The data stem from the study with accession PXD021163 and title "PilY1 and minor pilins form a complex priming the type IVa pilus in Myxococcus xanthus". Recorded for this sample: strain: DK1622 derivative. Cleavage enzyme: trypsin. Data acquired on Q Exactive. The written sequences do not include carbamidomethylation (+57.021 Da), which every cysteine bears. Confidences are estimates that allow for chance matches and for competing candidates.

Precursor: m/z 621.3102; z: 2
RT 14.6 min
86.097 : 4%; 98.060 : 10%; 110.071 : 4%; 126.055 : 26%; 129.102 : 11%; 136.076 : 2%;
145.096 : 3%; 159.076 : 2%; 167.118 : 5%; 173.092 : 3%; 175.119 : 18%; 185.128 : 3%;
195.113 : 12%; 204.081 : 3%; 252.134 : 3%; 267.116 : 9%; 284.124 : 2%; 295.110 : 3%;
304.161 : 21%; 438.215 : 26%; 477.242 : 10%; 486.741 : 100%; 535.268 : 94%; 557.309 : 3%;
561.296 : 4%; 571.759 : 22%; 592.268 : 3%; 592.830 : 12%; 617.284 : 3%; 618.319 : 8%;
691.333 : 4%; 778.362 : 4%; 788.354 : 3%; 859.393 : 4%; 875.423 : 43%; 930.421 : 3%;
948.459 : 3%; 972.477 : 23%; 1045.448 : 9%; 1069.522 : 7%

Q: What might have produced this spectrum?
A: ATPPPSVDTSNR - 99%

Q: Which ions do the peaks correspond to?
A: 175.12 [y1 +R]; 477.24 [y4 +TSN]; 592.27 [y5 +D]; 691.33 [y6 +V]; 778.36 [y7 +S]; 875.42 [y8 +P]; 438.22 [y8++]; 972.48 [y9 +P]; 486.74 [y9++]; 1069.52 [y10 +P]; 535.27 [y10++]; 173.09 [b2 +AT]; 252.13 [b3-H2O]; 145.10 [a2]; 167.12 [internal PP-CO]; 195.11 [internal PP]
Probably co-isolated: VPDAAGNPTDER, charge 2, m/z 621.29; its peaks: 304.16 [y2]; 788.35 [y7]; 859.39 [y8]; 930.42 [y9]; 1045.45 [y10]